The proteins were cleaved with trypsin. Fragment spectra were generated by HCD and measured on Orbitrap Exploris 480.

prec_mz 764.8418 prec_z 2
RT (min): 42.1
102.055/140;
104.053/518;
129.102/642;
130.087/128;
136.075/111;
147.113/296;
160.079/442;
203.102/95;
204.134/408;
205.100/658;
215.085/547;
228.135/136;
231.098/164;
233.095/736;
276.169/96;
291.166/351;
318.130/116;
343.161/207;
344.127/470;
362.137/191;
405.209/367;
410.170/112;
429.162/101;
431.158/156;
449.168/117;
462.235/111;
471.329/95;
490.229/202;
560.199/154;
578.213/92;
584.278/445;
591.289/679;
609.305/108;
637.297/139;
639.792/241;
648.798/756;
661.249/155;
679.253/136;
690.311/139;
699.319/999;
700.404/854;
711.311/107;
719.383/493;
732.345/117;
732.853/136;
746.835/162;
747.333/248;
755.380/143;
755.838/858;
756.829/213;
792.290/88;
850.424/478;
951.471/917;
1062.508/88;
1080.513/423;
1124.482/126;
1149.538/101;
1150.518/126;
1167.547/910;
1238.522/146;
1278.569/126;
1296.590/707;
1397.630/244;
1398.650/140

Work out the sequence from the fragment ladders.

Precursor neutral mass is 1527.669 Da (m/z 764.8418, charge state 2+).

Reading the y ions from the C-terminus, with water plus a proton (19.018) as the start:
y1 147.113: +128.095 = K
y2 204.134: +57.021 = G
y3 291.166: +87.032 = S
y4 405.209: +114.043 = N
y5 591.289: +186.080 = W
y6 719.383: +128.094 = K
y7 850.424: +131.041 = M
y8 951.471: +101.047 = T
y9 1080.513: +129.042 = E
y10 1167.547: +87.034 = S
y11 1296.590: +129.043 = E
y12 1397.630: +101.040 = T
From the last y ion to the whole peptide (MH+): 131.05 = M

b series, reading in from the N-terminus, initial value a proton (1.007):
b2 233.095: +232.088 = a gap that fits M + T (order open)
b3 362.137: +129.042 = E
b4 449.168: +87.031 = S
b5 578.213: +129.045 = E
b 1124.482: +546.269 = an unresolved gap
b 1238.522: +114.040 = N
What is left from the last b ion to MH+ less water: 272.14 = an unresolved gap

Matched to MTESETMKWNSGK, 1527.670 Da calc.

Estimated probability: 99%
Annotation: 699.319: y(12)^2; 951.471: y(8); 1167.547: y(10); 755.838: precursor-H2O^2; 648.798: y(11)^2; 233.095: b(2); 1296.590: y(11); 591.289: y(5); 205.100: a(2); 129.102: y(1)-H2O; 215.085: b(2)-H2O; 104.053: imm M; 719.383: y(6); 850.424: y(7); 344.127: b(3)-H2O; 584.278: y(10)^2; 1080.513: y(9); 204.134: y(2); 405.209: y(4); 291.166: y(3); 147.113: y(1); 1397.630: y(12); 639.792: y(11)-H2O^2; 362.137: b(3); 231.098: internal TE; 431.158: b(4)-H2O; 661.249: b(6)-H2O; 560.199: b(5)-H2O; 1238.522: b(10); 102.055: imm E; 690.311: y(12)-H2O^2; 130.087: y(1)-NH3; 1124.482: b(9); 1278.569: y(11)-H2O; 1150.518: y(10)-NH3; 449.168: b(4); 318.130: internal TES; 1149.538: y(10)-H2O; 203.102: internal TE-CO; 578.213: b(5); 792.290: b(7)-H2O; 1062.508: y(9)-H2O